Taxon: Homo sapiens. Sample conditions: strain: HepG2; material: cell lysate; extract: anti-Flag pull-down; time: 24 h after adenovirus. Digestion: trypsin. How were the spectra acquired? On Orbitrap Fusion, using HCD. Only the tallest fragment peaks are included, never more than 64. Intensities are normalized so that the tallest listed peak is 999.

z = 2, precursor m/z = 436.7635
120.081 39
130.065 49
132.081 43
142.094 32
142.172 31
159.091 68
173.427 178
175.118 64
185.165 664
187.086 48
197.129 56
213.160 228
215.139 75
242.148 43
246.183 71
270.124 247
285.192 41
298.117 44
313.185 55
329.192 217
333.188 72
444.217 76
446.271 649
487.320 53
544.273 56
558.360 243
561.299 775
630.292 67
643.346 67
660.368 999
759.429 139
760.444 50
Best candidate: IVVN[+0.9840]LTGR
Match probability: 0.99
Could also be: n/a
Mods: deamidation on N4
Error: -0.3 ppm
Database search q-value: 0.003
Species: Homo sapiens
Precursor neutral mass: 871.512 Da
Peaks accounted for: [(660.368, "y_6+"), (561.299, "y_5+"), (185.165, "a_2+"), (446.271, "y_4+"), (213.160, "b_2+"), (759.429, "y_7+"), (215.139, "int(LT)"), (333.188, "y_3+"), (643.346, "y_6-NH3+"), (175.118, "y_1+"), (197.129, "int(LT-H2O)"), (544.273, "y_5-NH3+")]